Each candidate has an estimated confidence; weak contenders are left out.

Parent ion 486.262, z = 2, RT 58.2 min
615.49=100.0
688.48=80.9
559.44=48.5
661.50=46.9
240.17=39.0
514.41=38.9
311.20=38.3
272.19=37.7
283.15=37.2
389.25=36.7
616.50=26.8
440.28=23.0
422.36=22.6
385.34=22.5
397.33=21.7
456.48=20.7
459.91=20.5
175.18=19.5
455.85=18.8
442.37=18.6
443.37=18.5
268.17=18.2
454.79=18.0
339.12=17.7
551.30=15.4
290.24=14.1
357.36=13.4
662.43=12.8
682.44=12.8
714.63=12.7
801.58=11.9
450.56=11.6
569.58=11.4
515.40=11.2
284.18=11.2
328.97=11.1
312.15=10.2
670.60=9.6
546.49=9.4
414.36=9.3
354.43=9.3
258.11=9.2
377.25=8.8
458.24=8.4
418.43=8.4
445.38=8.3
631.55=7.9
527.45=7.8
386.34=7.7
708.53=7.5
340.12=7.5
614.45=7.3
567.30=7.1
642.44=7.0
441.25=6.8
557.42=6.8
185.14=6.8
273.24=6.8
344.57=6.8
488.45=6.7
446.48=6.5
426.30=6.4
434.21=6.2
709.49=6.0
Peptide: EGAVTELPR (99%)
Modifications: none
Calculated mass: 970.5084 Da
Cleavages seen: 6 of 8
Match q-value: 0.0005
Order not shown by the fragments: E1-A3
Ion assignments:
615.49=100.0 y5
688.48=80.9 n/a
559.44=48.5 n/a
661.50=46.9 n/a
240.17=39.0 b3-18
514.41=38.9 y4
311.20=38.3 n/a
272.19=37.7 y2
283.15=37.2 n/a
389.25=36.7 n/a
616.50=26.8 y5 M+1
440.28=23.0 b5-18
422.36=22.6 n/a
385.34=22.5 y3
397.33=21.7 n/a
456.48=20.7 n/a
459.91=20.5 n/a
175.18=19.5 y1
455.85=18.8 n/a
442.37=18.6 n/a
443.37=18.5 n/a
268.17=18.2 n/a
454.79=18.0 n/a
339.12=17.7 n/a
551.30=15.4 n/a
290.24=14.1 n/a
357.36=13.4 b4
662.43=12.8 n/a
682.44=12.8 b7-18
714.63=12.7 y6
801.58=11.9 n/a
450.56=11.6 n/a
569.58=11.4 n/a
515.40=11.2 y4 M+1
284.18=11.2 n/a
328.97=11.1 n/a
312.15=10.2 n/a
670.60=9.6 n/a
546.49=9.4 n/a
414.36=9.3 n/a
354.43=9.3 n/a
258.11=9.2 b3
377.25=8.8 n/a
458.24=8.4 b5
418.43=8.4 n/a
445.38=8.3 n/a
631.55=7.9 n/a
527.45=7.8 n/a
386.34=7.7 y3 M+1
708.53=7.5 n/a
340.12=7.5 n/a
614.45=7.3 n/a
567.30=7.1 n/a
642.44=7.0 n/a
441.25=6.8 b5-18 M+1
557.42=6.8 n/a
185.14=6.8 n/a
273.24=6.8 n/a
344.57=6.8 n/a
488.45=6.7 n/a
446.48=6.5 n/a
426.30=6.4 n/a
434.21=6.2 n/a
709.49=6.0 n/a

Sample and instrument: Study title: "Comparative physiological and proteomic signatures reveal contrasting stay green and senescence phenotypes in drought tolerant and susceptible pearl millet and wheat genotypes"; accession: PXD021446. Species listed for the study: Triticum aestivum and [Pennisetum] glaucum subsp. monodii. Experimental condition: extract: total protein, SDS-PAGE pre-fractionated, in-gel tryptic digest. Digest: trypsin. Spectra from LTQ Orbitrap Elite, fragmentation method CID. Low-resolution MS/MS; allow 0.5 m/z on fragment masses.